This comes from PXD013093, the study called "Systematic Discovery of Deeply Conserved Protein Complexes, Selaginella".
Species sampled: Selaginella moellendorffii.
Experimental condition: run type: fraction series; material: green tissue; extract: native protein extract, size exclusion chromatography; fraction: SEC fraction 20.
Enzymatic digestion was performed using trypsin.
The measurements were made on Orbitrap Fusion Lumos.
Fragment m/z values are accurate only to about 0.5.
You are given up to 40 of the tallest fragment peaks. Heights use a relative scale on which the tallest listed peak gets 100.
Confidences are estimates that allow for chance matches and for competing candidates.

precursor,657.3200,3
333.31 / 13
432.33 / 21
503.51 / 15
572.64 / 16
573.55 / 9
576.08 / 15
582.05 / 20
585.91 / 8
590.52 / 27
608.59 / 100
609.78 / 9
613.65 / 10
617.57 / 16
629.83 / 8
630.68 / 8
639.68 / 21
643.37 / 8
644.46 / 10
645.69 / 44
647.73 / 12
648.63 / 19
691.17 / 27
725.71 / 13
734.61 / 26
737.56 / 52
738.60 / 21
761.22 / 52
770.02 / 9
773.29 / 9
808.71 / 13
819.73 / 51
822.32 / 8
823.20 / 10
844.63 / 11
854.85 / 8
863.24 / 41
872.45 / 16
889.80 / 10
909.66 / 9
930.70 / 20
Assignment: NPGASFEGGIMTAFSAVSAR (90%)
Modifications: none
Elemental formula: C85H132N24O28S
Theoretical neutral mass: 1968.9364 Da
Share of listed intensity explained: 68%
Neutral mass: 1968.938 Da
Fragment annotation:
333.31: y(3)
432.33: y(4)
503.51: y(5)
582.05: b(12)^2
590.52: y(6)
608.59: b(13)-H2O^2
617.57: b(13)^2
691.17: b(14)^2
725.71: b(15)-H2O^2
734.61: b(15)^2
737.56: y(7)
738.60: y(7)+i
761.22: b(16)-H2O^2
770.02: b(16)^2
808.71: y(8)
819.73: b(17)^2
863.24: b(18)^2
889.80: b(19)-H2O^2
909.66: y(9)
930.70: b(10)